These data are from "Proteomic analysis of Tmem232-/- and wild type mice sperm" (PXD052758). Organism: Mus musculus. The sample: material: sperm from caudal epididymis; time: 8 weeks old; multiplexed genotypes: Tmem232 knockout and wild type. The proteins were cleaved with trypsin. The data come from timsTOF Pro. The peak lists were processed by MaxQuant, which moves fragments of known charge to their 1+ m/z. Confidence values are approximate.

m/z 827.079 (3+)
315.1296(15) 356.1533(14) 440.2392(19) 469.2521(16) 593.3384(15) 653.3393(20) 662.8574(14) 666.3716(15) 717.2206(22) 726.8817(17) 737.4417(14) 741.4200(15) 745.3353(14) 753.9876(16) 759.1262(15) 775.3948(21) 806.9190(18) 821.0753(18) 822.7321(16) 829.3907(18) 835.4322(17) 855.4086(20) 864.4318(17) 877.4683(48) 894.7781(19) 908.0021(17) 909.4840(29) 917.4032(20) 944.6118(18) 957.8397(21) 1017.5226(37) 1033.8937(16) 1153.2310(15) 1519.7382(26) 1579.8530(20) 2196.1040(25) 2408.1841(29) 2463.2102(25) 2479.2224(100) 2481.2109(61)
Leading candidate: unknown